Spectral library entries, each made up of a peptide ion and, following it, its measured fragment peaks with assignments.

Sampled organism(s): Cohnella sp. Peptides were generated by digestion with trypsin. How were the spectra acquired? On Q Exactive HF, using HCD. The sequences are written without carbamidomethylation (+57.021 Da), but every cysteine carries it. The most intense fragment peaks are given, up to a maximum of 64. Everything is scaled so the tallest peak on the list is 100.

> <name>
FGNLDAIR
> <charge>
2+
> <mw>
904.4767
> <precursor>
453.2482
#Peak m/z	Height	Annotation
101.072	7
102.056	8
110.072	12
114.092	5
120.081	100	imm F
128.107	5
129.103	24
130.087	12
136.076	9
147.113	14
157.135	5	internal AI-CO
158.093	4	y1-NH3+
159.113	4
175.119	30	y1+
177.103	9	a2+
178.054	6
178.087	8
183.114	7
185.129	5	internal AI
185.165	4
191.086	6
193.065	4
199.181	19
200.140	5	internal NL-CO
201.124	23	internal LD-CO
205.098	16	b2+
209.093	4
210.026	6
219.081	5
227.176	7
228.135	4	internal NL
229.120	7	internal LD
277.087	7
288.204	7	y2+
303.503	16
319.140	9	b3+
359.240	15	y3+
361.200	16
418.268	5
421.735	4
437.217	8
438.238	4
474.269	21	y4+
549.303	4
550.299	6
575.295	7
576.360	4
577.354	5
587.353	18	y5+
661.336	4
664.365	9
673.409	4
674.411	6
675.425	7
676.424	10
678.361	6
679.381	17
680.371	4
684.375	4	y6-NH3+
688.378	5
701.396	23	y6+
741.388	13	y7-NH3+
758.417	33	y7+
769.397	7
How sure: confident

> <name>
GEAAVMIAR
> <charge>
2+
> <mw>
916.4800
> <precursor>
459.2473
#Peak m/z	Height	Annotation
102.056	18	imm E
110.072	19
115.087	9	internal AA-CO
120.081	13
128.108	7
129.103	24
130.087	8
136.076	12
141.066	30
143.082	10	internal AA
143.119	7	internal AV-CO
147.113	12
157.134	26	internal IA-CO
159.077	62	a2+
171.114	10	internal AV
175.120	39	y1+
185.129	22	internal IA
185.165	13
187.072	100	b2+
187.145	6
197.129	22
202.082	8
215.140	14
217.135	10
225.124	10
230.078	10
242.151	8	internal AAV
244.166	17
246.157	13	y2+
254.151	6
258.109	58	b3+
284.125	6
295.179	8	y5++
300.678	7
301.150	9	a4+
303.530	7
319.173	12
329.147	20	b4+
359.240	23	y3+
383.195	6
433.207	7
434.201	11
441.722	7
449.725	6
450.241	11	precursor-H2O++
450.737	6	precursor-NH3++
490.282	97	y4+
537.280	7
546.285	8
547.284	25
573.331	10
574.331	20
589.350	83	y5+
646.358	9
660.387	60	y6+
672.381	7
674.337	11
675.332	11
687.413	12
692.345	9
704.382	12
731.424	84	y7+
733.385	44
804.418	18
How sure: confident

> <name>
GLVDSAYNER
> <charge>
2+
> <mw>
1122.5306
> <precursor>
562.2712
#Peak m/z	Height	Annotation
129.102	98
130.087	16
134.994	15
136.076	21	imm Y
143.118	31	a2+
147.113	26
150.103	7
157.134	7
168.077	14
169.097	18
169.134	9
171.113	99	b2+
175.119	13	y1+
183.113	8
196.072	14
197.092	10
197.129	12
212.139	10
214.119	31
222.125	10
226.119	7
240.135	48
241.142	11
244.131	7
258.145	33
261.156	39
263.139	7
285.156	20
303.517	14
362.208	8
372.188	10
373.187	8
379.714	11
390.199	15
403.197	22
421.209	22
494.237	8
496.741	8
503.285	22
515.259	8
520.277	8
521.279	9
544.292	10
552.810	20
581.269	10	y4+
593.305	12
602.350	27
603.353	30
664.366	8
675.404	32
692.371	10
701.423	25
702.422	40
739.335	20	y6+
796.346	11
820.355	9
838.479	16
839.470	9
854.362	40	y7+
864.485	29
865.486	100
909.502	16
928.508	22
953.426	15	y8+
How sure: confident